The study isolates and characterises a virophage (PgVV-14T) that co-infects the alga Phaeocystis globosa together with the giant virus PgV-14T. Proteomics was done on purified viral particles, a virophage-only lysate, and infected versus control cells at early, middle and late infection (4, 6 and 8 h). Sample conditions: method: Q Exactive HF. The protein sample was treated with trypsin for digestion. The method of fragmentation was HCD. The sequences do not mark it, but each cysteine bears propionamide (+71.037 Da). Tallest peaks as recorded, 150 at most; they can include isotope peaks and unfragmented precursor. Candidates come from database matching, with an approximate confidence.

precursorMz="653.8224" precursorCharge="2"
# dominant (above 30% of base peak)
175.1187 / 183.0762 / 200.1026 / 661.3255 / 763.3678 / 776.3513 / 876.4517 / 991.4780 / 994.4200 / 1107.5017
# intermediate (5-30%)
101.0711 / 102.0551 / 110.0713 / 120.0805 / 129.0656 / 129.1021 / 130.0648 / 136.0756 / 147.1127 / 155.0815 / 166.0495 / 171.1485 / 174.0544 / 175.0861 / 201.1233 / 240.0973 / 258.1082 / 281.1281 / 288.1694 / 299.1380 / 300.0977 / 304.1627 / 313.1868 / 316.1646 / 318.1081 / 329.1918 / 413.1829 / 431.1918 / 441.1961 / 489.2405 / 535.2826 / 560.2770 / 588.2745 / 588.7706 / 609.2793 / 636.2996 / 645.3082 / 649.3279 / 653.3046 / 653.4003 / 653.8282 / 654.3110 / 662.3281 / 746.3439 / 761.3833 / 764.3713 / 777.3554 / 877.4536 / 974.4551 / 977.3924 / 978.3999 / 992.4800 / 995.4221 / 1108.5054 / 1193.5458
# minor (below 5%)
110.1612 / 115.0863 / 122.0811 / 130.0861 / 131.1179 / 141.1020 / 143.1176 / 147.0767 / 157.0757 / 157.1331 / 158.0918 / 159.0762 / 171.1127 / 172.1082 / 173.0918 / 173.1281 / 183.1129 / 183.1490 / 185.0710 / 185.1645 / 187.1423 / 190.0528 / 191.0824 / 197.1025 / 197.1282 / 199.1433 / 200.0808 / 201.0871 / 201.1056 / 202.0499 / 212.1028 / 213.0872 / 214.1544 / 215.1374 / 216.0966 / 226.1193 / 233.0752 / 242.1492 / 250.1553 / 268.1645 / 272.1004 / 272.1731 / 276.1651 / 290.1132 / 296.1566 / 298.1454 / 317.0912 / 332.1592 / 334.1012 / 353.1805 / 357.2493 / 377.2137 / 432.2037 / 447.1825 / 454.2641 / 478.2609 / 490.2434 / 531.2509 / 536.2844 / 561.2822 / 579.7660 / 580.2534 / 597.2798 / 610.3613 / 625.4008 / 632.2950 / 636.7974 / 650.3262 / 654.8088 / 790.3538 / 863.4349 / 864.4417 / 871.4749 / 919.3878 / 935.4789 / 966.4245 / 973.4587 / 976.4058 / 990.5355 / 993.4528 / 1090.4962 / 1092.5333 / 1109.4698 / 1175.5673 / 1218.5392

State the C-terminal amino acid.
Arginine (R).

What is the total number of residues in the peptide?
11 residues in total.

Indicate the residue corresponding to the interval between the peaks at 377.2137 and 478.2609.
Difference 101.0472, in line with threonine (T) (residue mass 101.0477).

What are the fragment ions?
y1 = 175.1187 | y2 = 276.1651 | y3 = 377.2137 | y4 = 478.2609 | y5 = 535.2826 | y6 = 649.3279 | y7 = 763.3678 | y8 = 876.4517 | y9 = 991.4780 | y10 = 1193.5458 | y10++ = 597.2798 | b2 = 316.1646 | b3 = 431.1918 | y1-NH3 = 158.0918 | y6-NH3 = 632.2950 | y7-NH3 = 746.3439 | y9-H2O = 973.4587 | y9-NH3 = 974.4551 | y10-H2O++ = 588.2745 | b3-H2O = 413.1829 | a2 = 288.1694 | prec-NH3++ = 645.3082 | y5 13C = 536.2844 | y10-H2O++ 13C = 588.7706 | y6 13C = 650.3262 | y7 13C = 764.3713 | y8 13C = 877.4536 | y9 13C = 992.4800

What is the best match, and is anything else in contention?
LW(+15.99)DLNNGTTTR (prob. 90%)

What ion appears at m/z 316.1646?
The m/z 316.1646 peak is b2, meaning the first 2 residues (LW), charge 1+.

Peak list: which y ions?
y1, y2, y3, y4, y5, y6, y7, y8, y9 and y10.

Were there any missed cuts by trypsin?
None present.

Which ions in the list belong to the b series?
b2 and b3.